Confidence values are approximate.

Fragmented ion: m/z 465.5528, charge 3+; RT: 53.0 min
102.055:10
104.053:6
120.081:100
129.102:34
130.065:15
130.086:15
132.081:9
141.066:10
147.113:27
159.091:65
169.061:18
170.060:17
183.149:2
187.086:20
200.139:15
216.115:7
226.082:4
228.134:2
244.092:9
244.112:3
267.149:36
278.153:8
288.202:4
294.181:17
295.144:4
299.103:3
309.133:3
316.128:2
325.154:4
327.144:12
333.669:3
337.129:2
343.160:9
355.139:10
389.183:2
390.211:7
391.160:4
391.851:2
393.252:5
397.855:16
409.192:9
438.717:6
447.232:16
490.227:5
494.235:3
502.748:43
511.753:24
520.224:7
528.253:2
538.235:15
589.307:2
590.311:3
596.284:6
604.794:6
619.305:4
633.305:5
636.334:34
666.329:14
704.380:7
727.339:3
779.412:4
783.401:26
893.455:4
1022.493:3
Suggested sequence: EGWENLKEMMK, probability 0.99
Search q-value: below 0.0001
From protein: medium-chain acyl-CoA ligase (ACSM3, F1MES1)
Protein positions: 203-213
Explained peaks: 102.055 (a1), 104.053 (immonium M), 129.102 (y1-H2O), 130.086 (y1-NH3), 147.113 (y1), 159.091 (immonium W), 169.061 (b2-H2O), 200.139 (internal NL-CO), 226.082 (internal EN-H2O), 228.134 (internal NL), 244.092 (internal EN), 278.153 (y2), 316.128 (internal WE), 325.154 (y5-NH3++), 333.669 (y5++), 355.139 (b3-H2O), 389.183 (internal KEM), 390.211 (y6++), 409.192 (y3), 438.717 (y7-NH3++), 447.232 (y7++), 502.748 (y8-H2O++), 511.753 (y8++), 520.224 (y4-H2O), 538.235 (y4), 596.284 (y9-NH3++), 604.794 (y9++), 633.305 (y10++), 666.329 (y5), 779.412 (y6), 893.455 (y7), 1022.493 (y8)

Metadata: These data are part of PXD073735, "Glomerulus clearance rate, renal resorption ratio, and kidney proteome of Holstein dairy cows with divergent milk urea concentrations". The specimen is from Bos taurus. The sample: strain: German Holstein; material: kidney cortex and medulla; medium: total mixed ration, 15% crude protein. The protease here was trypsin. The measurements were made on Q Exactive HF.